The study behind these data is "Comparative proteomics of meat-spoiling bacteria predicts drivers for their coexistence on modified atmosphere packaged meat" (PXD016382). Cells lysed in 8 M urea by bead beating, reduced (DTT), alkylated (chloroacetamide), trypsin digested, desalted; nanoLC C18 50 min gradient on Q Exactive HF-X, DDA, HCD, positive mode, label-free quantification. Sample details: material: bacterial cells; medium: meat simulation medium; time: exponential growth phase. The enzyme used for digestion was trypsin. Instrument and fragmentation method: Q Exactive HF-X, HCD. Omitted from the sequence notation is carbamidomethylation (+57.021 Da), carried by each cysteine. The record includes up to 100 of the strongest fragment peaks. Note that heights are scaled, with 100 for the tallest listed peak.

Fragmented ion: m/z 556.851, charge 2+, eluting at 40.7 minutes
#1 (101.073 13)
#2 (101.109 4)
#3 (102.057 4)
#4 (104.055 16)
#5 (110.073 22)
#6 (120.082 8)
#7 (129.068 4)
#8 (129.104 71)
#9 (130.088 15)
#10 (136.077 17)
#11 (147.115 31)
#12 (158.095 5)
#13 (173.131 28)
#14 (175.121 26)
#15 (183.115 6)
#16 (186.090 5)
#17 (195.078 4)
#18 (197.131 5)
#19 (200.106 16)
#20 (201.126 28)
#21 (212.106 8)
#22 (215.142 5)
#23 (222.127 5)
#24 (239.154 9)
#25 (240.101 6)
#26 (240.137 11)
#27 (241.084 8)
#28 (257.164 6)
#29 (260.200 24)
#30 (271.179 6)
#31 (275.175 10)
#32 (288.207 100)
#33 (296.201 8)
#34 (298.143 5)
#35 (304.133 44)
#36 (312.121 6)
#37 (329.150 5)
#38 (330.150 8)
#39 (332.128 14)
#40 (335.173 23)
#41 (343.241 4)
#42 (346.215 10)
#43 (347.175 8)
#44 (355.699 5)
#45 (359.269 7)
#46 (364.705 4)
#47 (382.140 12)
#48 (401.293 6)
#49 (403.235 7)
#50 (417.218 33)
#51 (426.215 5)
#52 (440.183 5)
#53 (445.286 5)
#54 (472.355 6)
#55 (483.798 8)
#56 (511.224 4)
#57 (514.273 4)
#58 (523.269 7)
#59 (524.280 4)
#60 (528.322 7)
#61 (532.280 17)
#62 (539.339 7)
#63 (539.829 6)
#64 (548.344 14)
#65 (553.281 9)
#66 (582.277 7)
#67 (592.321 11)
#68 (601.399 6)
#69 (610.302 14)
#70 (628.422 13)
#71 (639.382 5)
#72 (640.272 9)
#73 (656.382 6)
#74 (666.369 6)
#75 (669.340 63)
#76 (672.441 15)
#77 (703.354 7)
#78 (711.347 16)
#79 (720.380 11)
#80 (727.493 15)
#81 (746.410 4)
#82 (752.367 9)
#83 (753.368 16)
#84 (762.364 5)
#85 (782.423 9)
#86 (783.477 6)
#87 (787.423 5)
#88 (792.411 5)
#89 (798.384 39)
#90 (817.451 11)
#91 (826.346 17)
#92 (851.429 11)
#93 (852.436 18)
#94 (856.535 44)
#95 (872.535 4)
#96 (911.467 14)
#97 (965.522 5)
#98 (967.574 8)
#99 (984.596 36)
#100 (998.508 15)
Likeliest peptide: KQEVNILLR
How sure: confident, 99%
Other possibilities: none
Molecular formula: C49H89N15O14
Theoretical neutral mass: 1111.6713 Da
Explained intensity: 24%
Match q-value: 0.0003
Neutral mass: 1111.687 Da
Order not fixed by the main ion series: N5-I6
Labelled peaks:
  101.073 immonium Q
  101.109 a1+
  102.057 immonium E
  158.095 y1-NH3+
  175.121 y1+
  239.154 b2-H2O+
  240.137 b2-NH3+
  257.164 b2+
  271.179 y2-NH3+
  288.207 y2+
  401.293 y3+
  483.798 y8-H2O++
  628.422 y5+
  727.493 y6+
  856.535 y7+
  967.574 y8-NH3+
  984.596 y8+
Likely also present: KTSQITSAMQM(+15.99)VAGAK (3+), giving y1+ 147.115, y3+ 275.175, y4+ 346.215, y5+ 445.286, y6+ 592.321, y7+ 720.380, b7+ 746.410, b8+ 817.451